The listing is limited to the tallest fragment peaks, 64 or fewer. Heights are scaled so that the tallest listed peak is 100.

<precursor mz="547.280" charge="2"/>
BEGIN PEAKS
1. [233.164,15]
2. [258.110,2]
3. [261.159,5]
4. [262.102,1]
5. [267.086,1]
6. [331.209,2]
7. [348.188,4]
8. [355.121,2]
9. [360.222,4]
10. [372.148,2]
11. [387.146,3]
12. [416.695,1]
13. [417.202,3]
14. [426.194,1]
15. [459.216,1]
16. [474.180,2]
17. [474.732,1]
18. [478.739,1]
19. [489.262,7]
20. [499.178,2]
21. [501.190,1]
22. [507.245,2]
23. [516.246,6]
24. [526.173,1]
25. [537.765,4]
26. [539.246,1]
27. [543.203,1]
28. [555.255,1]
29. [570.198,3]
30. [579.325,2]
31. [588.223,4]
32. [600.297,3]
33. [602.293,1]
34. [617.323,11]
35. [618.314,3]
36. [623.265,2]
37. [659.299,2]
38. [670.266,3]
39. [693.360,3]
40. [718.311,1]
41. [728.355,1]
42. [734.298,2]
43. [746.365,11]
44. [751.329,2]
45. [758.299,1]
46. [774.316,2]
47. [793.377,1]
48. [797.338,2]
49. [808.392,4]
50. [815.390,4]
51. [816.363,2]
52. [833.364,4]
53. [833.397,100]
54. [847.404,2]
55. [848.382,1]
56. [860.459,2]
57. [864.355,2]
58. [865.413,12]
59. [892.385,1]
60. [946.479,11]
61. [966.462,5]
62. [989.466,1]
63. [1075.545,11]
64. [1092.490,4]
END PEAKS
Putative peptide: FISEQENVK - secure
PTMs: none | Elemental formula: C48H76N12O17 | Monoisotopic mass: 1092.5451 Da | Source protein: Replication factor C subunit 2 (RFC2, P40348) | Organism: Saccharomyces cerevisiae | Residues the ladder does not order: V8-K9
Peaks accounted for: a2 (233.164); EQ internal (258.110); b2 (261.159); b3 (348.188); y3 (360.222); QEN internal (372.148); y7++ (417.202); SEQE internal (474.180); y4 (489.262); EQEN internal (501.190); y5-NH3 (600.297); y5 (617.323); y6-H2O (728.355); y6 (746.365); y7-H2O (815.390); y7-NH3 (816.363); y7 (833.397); b7 (848.382); y8 (946.479)

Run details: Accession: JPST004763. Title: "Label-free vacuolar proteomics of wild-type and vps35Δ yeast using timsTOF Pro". Sample species: Saccharomyces cerevisiae. Experimental condition: strain: BY4741; material: isolated vacuoles; genotype: vps35 deletion; time: stationary phase. The proteins underwent trypsin digestion. Spectrometer: timsTOF Pro.